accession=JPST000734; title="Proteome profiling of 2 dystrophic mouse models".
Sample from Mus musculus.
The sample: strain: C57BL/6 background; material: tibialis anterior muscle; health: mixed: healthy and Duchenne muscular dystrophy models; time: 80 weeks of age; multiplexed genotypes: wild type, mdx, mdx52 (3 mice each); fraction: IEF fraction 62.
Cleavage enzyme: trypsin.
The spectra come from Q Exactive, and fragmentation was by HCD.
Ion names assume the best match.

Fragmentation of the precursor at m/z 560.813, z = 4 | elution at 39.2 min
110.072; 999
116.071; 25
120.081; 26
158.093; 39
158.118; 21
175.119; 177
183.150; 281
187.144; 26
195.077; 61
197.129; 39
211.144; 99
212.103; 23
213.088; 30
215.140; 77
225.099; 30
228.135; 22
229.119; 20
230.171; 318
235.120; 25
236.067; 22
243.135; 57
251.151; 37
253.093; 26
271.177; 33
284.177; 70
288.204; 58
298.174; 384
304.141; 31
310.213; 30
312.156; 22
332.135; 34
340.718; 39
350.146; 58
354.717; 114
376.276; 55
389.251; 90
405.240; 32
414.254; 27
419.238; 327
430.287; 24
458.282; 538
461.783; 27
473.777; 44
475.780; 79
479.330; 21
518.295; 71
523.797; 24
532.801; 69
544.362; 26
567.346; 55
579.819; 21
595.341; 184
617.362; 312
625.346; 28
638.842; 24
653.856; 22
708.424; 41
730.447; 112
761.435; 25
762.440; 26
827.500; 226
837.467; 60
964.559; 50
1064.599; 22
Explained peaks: 175.12 y1 | 288.20 y2 | 389.25 y3 | 518.30 y4 | 617.36 y5 | 730.45 y6 | 827.50 y7 | 414.25 y7^2+ | 964.56 y8 | 458.28 b1 | 595.34 b2 | 298.17 b2^2+ | 708.42 b3 | 354.72 b3^2+ | 837.47 b4 | 419.24 b4^2+ | 475.78 b5^2+ | 1064.60 b6 | 532.80 b6^2+ | 638.84 b8^2+ | 158.09 y1-17 | 271.18 y2-17 | 473.78 y8-18^2+ | 579.82 y10-18^2+ | 523.80 b6-18^2+ | 430.29 a1 | 567.35 a2 | 183.15 int(PI-28) | 187.14 int(TL-28) | 197.13 int(TL-18) | 211.14 int(PI) | 212.10 int(NP) | 213.09 int(PD) | 215.14 int(TL) | 225.10 int(DH-28) | 228.14 int(IN) | 229.12 int(VE) | 235.12 int(HP) | 243.14 int(LE) | 251.15 int(HL) | 253.09 int(DH) | 310.21 int(PIV) | 350.15 int(PDH) | 110.07 imm(H) | 230.17 tag ion
Proposed sequence: [TMT6plex]-K[Succinyl]HLEINPDHPIVETLR - good, 90%
Mods: a TMT 6/10/11-plex tag on the N-terminus and succinylation on K1
Molecular formula: C97[13C]4H163N26[15N]O30
Calculated monoisotopic mass: 2239.2164 Da
Explained intensity: 90%
Bond coverage: 14 of 15
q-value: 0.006
Organism: Mus musculus
Precursor neutral mass: 2239.223 Da
Residues the ladder does not order: P7-D8